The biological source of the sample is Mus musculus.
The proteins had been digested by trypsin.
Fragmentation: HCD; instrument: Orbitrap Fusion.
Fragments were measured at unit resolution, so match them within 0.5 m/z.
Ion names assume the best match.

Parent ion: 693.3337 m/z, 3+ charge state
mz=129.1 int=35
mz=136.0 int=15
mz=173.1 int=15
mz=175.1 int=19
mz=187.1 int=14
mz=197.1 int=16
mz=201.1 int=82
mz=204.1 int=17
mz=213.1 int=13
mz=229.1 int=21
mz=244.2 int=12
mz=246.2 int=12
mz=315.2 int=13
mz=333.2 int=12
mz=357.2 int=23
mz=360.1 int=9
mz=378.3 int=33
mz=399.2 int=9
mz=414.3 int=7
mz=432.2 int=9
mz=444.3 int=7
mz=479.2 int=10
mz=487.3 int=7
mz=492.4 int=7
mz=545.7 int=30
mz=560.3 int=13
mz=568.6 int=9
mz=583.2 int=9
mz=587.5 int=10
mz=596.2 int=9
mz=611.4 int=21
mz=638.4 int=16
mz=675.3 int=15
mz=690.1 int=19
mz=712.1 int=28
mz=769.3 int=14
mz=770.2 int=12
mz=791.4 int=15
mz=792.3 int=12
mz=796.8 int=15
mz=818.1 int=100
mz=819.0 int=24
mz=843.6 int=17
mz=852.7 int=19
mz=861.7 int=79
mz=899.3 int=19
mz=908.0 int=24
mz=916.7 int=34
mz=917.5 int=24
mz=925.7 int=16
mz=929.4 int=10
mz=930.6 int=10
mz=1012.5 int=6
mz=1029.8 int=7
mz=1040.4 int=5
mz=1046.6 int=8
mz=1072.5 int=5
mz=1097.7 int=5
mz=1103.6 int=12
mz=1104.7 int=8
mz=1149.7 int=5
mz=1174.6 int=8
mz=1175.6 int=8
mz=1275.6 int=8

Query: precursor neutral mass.
2076.979 Da, which is the difference m/z − 1.00728 multiplied by 3.

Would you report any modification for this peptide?
No, nothing to report.

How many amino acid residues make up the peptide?
The peptide is 19 residues long.

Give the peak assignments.
204.1 [y2 +GK]; 333.2 [y3 +E]; 432.2 [y4 +V]; 560.3 [y5 +K]; 675.3 [y6 +D]; 899.3 [y8 +HS]; 1046.6 [y9 +F]; 1103.6 [y10 +G]; 1174.6 [y11 +A]; 1275.6 [y12 +T]; 638.4 [y12^2]; 712.1 [y13^2 +F]; 769.3 [y14^2 +D]; 818.1 [y15^2 +P]; 545.7 [y15^3]; 861.7 [y16^2 +S]; 925.7 [y17^2 +Q]; 229.1 [b2 +DL]; 357.2 [b3 +Q]; 444.3 [b4 +S]; 129.1 [y1-18]; 187.1 [y2-17]; 315.2 [y3-18]; 414.3 [y4-18]; 916.7 [y17-18^2]; 479.2 [b9-18^2]; 201.1 [a2]; 929.4 [b17-17^2 or b17-18^2]; 1104.7 [y10 13C]; 1175.6 [y11 13C]

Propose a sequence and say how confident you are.
DLQSPDFTAGFHSDKVEGK (prob. 99%)

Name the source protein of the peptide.
Inhibitor of Bruton tyrosine kinase (Ibtk, Q6ZPR6), residues 1043 to 1061.

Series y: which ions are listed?
y2, y3, y4, y5, y6, y8, y9, y10, y11, y12, y13, y14, y15, y16 and y17.